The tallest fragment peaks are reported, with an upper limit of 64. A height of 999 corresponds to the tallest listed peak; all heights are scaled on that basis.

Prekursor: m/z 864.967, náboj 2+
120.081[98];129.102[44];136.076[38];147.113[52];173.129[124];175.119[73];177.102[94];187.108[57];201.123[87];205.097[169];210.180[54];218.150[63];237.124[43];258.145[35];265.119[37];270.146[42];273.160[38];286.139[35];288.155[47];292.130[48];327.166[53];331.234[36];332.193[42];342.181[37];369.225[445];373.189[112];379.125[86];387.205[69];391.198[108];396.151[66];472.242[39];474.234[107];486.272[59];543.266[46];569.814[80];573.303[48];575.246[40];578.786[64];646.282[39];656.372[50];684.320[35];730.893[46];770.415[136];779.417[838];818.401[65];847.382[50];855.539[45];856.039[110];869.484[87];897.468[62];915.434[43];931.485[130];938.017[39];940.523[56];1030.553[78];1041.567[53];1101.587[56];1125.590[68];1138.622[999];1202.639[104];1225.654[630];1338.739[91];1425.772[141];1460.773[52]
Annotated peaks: 120.081 -> Imm-F | 173.129 -> int SL-CO | 175.119 -> y1 | 177.102 -> a2 | 187.108 -> int VS | 201.123 -> int SL | 205.097 -> b2 | 270.146 -> int PTA | 286.139 -> int SPT | 288.155 -> int SLS | 369.225 -> y3 | 373.189 -> b4-H2O | 391.198 -> b4 | 486.272 -> b5-H2O | 569.814 -> y11 2+ | 573.303 -> b6-H2O | 656.372 -> y6 | 770.415 -> y7 | 869.484 -> y8 | 940.523 -> y9 | 1041.567 -> y10 | 1138.622 -> y11 | 1225.654 -> y12 | 1338.739 -> y13 | 1425.772 -> y14
Likeliest peptide: GFVSLSPTAVNSSIPPR
Estimated confidence: very strong
Other contenders: none found
Modifications: none | Molecular formula: C77H125N21O24 | Share of listed intensity explained: 57% | Bond coverage: 12 of 16 | Protein match: Ribonuclease E (rne, P72656) | Protein positions: 414-430 | Taxon: Synechocystis sp. | Stretches of unproven order: G1-F2, S12-I14

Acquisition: The biological source of the sample is Synechocystis sp. PCC 6803 substr. GT-I. Recorded for this sample: strain: PCC 6803 substrain GT-I; material: cells; medium: BG-11; setting: turbidostat photobioreactor, artificial day-night light regime, 7% CO2. The peptides come from proteins digested with trypsin. MS2 spectra: HCD, acquired on Q Exactive HF.